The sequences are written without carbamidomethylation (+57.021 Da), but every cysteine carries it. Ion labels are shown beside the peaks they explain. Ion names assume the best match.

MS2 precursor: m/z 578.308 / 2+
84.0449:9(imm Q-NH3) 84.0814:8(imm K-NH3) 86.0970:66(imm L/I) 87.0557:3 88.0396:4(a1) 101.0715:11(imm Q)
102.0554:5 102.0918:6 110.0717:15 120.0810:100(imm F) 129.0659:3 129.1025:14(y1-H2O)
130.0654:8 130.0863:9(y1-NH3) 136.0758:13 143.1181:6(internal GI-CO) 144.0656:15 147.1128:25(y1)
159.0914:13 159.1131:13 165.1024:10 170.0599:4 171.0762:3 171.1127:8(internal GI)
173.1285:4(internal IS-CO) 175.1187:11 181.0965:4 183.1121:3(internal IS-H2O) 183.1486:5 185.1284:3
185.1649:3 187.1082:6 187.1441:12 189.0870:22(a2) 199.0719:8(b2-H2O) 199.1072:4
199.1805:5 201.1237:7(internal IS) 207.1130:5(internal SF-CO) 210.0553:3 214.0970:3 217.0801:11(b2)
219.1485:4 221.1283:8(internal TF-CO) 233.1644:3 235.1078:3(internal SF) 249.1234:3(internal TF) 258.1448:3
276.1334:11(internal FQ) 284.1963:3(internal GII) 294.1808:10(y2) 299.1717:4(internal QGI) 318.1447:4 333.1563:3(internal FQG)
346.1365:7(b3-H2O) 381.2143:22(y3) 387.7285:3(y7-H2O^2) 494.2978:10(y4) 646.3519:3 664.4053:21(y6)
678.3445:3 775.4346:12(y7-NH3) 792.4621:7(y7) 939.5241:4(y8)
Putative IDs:
#1 DTFQGIISFK - firm
PTMs: none
Elemental formula: C54H82N12O16
Matched intensity: 70%
Backbone bonds with an ion: 7 of 9
Protein: p-GlycoProtein related (pgp-5, Q17645)
Location: 368-377
Protein's organism: Caenorhabditis elegans
Measured neutral mass: 1154.601 Da
Residues whose order the peaks leave open: D1-T2, G5-I6

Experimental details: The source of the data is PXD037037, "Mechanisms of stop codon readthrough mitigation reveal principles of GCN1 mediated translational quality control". The study covers Caenorhabditis elegans and Homo sapiens. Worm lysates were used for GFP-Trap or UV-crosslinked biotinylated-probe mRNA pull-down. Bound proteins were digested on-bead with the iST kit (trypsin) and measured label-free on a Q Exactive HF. Peptides were generated by digestion with trypsin. How were the spectra acquired? On Q Exactive HF, using HCD.